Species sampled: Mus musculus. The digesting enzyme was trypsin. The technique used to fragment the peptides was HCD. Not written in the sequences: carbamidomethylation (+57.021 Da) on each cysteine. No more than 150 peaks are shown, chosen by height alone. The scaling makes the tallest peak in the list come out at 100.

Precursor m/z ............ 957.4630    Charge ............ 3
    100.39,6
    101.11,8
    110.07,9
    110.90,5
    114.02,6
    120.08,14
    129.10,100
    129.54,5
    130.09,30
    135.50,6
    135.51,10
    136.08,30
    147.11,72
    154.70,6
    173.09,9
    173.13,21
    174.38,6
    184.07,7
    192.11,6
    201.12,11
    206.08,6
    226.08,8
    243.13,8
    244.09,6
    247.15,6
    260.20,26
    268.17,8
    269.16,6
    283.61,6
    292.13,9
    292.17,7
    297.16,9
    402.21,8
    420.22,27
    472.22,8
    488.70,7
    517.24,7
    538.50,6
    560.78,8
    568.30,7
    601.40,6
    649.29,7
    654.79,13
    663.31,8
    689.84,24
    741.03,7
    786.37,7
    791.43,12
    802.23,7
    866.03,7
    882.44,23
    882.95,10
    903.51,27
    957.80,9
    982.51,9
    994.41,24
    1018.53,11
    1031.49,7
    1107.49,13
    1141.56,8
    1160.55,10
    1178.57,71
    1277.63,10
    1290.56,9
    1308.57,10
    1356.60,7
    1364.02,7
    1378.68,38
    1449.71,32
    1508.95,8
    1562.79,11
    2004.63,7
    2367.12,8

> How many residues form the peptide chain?
25 residues.

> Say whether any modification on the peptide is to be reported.
The answer is no.

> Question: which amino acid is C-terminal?
Lysine, symbol K.

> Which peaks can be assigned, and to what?
- 147.11: y1
- 260.20: y2
- 903.51: y7
- 1018.53: y8
- 1178.57: y9
- 1277.63: y10
- 1378.68: y11
- 689.84: y11 2+
- 1449.71: y12
- 1562.79: y13
- 882.44: y16 2+
- 982.51: y18 2+
- 292.17: b2
- 420.22: b3
- 663.31: b5
- 994.41: b8
- 1107.49: b9
- 1308.57: b12
- 654.79: b12 2+
- 129.10: y1-H2O
- 130.09: y1-NH3
- 1160.55: y9-H2O
- 1031.49: y19-NH3 2+
- 402.21: b3-H2O
- 517.24: b4-NH3
- 488.70: b8-H2O 2+
- 1290.56: b12-H2O
- 101.11: a1
- 173.09: internal AT
- 173.13: internal SL-CO
- 201.12: internal SL
- 226.08: internal NE-H2O
- 244.09: internal NE
- 292.13: internal YQ
- 136.08: immonium Y
- 882.95: y16 2+ iso1

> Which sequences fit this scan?
KYQNEEDSLGGSLATVCDINREMLK
ID confidence: 99%

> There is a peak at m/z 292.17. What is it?
The peak at m/z 292.17 is b2: the first 2 residues (KY), charge 1+.

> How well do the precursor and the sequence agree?
The theoretical value, m/z 957.4601, yields a relative error of +3.0 ppm.

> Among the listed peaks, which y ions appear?
y1, y2, y7, y8, y9, y10, y11, y12, y13, y16 and y18.

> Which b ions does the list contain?
b2, b3, b5, b8, b9 and b12.